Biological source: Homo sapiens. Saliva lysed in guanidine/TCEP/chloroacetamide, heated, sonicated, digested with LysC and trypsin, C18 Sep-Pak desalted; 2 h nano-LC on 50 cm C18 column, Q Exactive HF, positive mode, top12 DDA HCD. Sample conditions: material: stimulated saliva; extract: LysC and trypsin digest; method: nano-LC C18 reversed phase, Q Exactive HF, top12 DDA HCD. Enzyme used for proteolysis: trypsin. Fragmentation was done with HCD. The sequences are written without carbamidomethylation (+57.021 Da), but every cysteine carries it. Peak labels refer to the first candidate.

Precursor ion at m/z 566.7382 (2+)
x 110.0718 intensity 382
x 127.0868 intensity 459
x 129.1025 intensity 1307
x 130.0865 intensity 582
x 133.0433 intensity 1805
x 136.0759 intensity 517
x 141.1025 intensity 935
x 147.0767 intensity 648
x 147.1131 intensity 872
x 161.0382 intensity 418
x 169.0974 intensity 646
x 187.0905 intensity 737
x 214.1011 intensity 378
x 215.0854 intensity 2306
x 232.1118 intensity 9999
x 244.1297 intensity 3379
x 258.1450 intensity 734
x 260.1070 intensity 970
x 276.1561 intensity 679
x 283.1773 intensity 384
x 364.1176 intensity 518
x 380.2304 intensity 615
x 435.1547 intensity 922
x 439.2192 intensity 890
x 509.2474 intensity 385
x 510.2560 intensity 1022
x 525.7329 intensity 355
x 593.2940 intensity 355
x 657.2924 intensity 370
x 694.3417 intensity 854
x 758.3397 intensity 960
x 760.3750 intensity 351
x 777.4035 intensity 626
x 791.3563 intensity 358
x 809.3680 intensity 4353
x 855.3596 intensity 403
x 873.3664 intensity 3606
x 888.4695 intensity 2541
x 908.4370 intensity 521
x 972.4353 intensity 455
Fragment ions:
mz,ion
232.1118,a2
809.3680,y7-CH4SO
873.3664,y7
133.0433,a1
129.1025,y1-H2O
510.2560,y4
260.1070,b2
758.3397,y6
435.1547,int. DTM[Oxidation]A
439.2192,y3
147.1131,y1
694.3417,y6-CH4SO
258.1450,y2-H2O
276.1561,y2
130.0865,y1-NH3
908.4370,y8-CH4SO
364.1176,int. DTM[Oxidation]
136.0759,imm. Y
972.4353,y8
855.3596,y7-H2O
657.2924,y5
593.2940,y5-CH4SO
Best hit: CVDTM[Oxidation]AYEK (high, 99%)
Modified residues: oxidation on M5
Explained intensity: 67%
Cleavages seen: 8 of 8
From protein: Secretoglobin family 1D member 1 (SCGB1D1, O95968)
Protein positions: 65-73
Species: Homo sapiens
Stretches of unproven order: none